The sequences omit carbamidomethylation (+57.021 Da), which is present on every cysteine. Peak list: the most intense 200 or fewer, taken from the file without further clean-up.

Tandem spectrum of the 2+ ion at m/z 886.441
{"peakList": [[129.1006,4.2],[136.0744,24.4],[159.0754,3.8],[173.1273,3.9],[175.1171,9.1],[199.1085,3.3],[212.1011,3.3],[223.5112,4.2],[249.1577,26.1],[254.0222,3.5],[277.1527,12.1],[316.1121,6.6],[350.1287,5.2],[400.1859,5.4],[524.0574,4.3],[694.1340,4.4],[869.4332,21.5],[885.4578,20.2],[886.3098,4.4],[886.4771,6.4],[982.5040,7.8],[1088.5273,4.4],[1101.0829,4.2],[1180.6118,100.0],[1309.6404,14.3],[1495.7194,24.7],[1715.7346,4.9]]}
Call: LYGEEPTLTETSLYR
Match probability: 90%
Also possible: none close
PTMs: none | Monoisotopic mass: 1770.8676 Da | Bonds covered: 6 of 14 | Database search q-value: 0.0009 | Source protein: Protein PLASTID TRANSCRIPTIONALLY ACTIVE 12, chloroplastic (PTAC12, F4IHY7) | Residues: 269-283 | Neutral mass: 1770.867 Da | Stretches of unproven order: L1-Y2, G3-E4, P6-T7, T9-Y14
Peak labels: immonium Y at 136.07, y1 at 175.12, a2 at 249.16, b2 at 277.15, internal-GEE at 316.11, y7 at 869.43, y8 at 982.50, y10 at 1180.61, y11 at 1309.64, y13 at 1495.72

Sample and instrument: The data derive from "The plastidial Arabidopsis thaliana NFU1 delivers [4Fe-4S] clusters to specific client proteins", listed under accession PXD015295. The sample comes from Arabidopsis thaliana. The study examines which chloroplast iron-sulfur proteins receive [4Fe-4S] clusters from the Arabidopsis transfer protein NFU1. Experimental condition: material: seedlings; time: 14 days; extract: anti-GFP co-immunoprecipitate. Digest: trypsin. The instrument in this experiment was Q Exactive. Processing: isotope clusters collapsed and converted to charge 1; other peaks left as measured.